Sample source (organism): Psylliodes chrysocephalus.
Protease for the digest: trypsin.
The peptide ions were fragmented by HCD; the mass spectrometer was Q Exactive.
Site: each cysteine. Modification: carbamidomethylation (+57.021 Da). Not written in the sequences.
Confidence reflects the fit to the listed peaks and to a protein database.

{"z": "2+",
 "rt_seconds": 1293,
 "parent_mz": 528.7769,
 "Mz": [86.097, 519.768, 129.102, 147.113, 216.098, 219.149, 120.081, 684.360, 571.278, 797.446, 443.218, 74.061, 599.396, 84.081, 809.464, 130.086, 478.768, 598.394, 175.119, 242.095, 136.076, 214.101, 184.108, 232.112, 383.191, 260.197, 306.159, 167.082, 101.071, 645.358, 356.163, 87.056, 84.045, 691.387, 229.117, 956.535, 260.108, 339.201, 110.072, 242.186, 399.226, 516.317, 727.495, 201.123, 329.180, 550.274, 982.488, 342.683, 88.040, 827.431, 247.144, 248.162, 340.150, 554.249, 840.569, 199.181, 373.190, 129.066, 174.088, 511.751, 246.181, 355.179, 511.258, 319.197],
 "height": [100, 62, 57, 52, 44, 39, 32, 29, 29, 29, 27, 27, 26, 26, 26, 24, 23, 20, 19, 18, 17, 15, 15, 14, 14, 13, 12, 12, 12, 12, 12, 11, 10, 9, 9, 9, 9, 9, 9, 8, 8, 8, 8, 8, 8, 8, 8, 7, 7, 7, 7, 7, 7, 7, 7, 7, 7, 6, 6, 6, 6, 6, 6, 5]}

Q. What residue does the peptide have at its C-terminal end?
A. It is arginine (R).

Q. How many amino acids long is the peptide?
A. The peptide is 8 residues long.

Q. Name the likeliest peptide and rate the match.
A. QMLLQHMR
Probability correct: 0.99
Runners-up: nothing close

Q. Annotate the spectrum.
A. Imm-L/I at 86.10; p-H2O++ at 519.77; y5 at 684.36; y4 at 571.28; y6 at 797.45; y3 at 443.22; y1 at 175.12; b2-H2O at 242.10; a2 at 232.11; y2 at 306.16; a1 at 101.07; b3-NH3 at 356.16; Imm-Q-NH3 at 84.05; b2 at 260.11; Imm-H at 110.07; y6++ at 399.23; y5++ at 342.68; y4-NH3 at 554.25; b3 at 373.19; b3-H2O at 355.18

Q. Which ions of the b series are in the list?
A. b2 and b3.

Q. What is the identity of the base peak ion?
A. m/z 86.097 = Imm-L/I; the immonium ion of leucine or isoleucine.

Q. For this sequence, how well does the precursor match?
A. Referenced to the computed m/z of 528.7757, the error is +2.3 ppm.

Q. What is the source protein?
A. Uncharacterized protein (PSYICH_LOCUS1702, A0A9P0CBI3), residues 231 to 238 (not unique: other genes encoding it, 1).